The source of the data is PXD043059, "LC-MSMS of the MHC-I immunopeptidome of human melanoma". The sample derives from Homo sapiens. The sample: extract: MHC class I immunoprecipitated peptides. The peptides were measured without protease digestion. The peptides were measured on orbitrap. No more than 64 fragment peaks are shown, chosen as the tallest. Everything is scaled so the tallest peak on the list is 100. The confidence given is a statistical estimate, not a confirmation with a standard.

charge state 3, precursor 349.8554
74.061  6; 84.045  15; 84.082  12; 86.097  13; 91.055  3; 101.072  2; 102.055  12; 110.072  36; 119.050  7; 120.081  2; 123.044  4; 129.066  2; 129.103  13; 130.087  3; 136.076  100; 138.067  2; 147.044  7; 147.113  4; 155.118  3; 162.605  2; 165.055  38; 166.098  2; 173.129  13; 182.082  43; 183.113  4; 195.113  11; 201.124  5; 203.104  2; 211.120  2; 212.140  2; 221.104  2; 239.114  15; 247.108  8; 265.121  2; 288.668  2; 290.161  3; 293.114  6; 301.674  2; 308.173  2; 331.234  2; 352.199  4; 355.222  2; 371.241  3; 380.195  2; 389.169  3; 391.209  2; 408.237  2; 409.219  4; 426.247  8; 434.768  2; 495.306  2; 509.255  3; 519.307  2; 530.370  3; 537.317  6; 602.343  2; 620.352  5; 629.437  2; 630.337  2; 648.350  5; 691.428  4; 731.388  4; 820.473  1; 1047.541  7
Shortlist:
* HTIGKTVEY (confidence 99%)
Theoretical neutral mass: 1046.5397 Da
Error: +4.5 ppm
Share of listed intensity explained: 62%
Bond coverage: 5 of 8
Protein: Ribosomal protein S6 kinase alpha-1 (RPS6KA1, Q15418)
Location: 517-525
Organism: Homo sapiens
Peak assignments: 136.076 is Y immonium, 182.082 is y1, 110.072 is H immonium, 239.114 is b2, 84.045 is E-18 immonium, 86.097 is L/I immonium, 173.129 is TV-28 internal, 84.082 is K-17 immonium, 102.055 is E immonium, 293.114 is y2-18, 537.317 is b5, 74.061 is T immonium, 620.352 is b6-18, 201.124 is TV internal, 352.199 is b3, 409.219 is b4, 183.113 is TV-18 internal, 519.307 is b5-18, 391.209 is b4-18, 211.120 is a2, 221.104 is b2-18